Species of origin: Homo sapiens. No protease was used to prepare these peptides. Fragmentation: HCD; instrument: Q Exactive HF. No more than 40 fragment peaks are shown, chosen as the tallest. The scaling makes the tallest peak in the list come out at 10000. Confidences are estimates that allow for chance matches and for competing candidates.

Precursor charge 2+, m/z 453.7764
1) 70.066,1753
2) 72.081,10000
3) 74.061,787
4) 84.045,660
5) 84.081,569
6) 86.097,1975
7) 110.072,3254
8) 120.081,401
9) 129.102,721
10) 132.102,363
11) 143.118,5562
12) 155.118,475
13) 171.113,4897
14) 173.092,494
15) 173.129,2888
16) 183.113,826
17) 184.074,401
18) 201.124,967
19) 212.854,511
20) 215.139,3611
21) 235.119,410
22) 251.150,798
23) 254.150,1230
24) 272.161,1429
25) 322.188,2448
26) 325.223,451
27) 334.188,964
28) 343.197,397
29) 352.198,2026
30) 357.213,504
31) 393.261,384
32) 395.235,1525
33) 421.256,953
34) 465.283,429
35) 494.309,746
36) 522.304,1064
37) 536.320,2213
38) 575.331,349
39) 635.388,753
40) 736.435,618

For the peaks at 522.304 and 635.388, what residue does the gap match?
The step is 113.084; leucine or isoleucine (L/I) has residue mass 113.084 and matches it.

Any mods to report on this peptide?
No modifications to list.

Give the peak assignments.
{"215.139": "y2 +PV", "272.161": "y3 +G", "201.124": "b2 +SL", "522.304": "b5 +LHA", "635.388": "b6 +L", "395.235": "b8^2 +GP", "254.150": "y3-H2O", "183.113": "b2-H2O", "173.129": "a2", "494.309": "a5", "143.118": "internal LG-CO", "171.113": "internal LG", "251.150": "internal LH", "322.188": "internal LHA", "70.066": "imm. P", "72.081": "imm. V", "86.097": "imm. L/I", "110.072": "imm. H"}

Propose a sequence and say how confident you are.
SLLHALGPV, firm

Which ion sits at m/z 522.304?
Peak at m/z 522.304, assigned b5: the first 5 residues (SLLHA), charge 1+.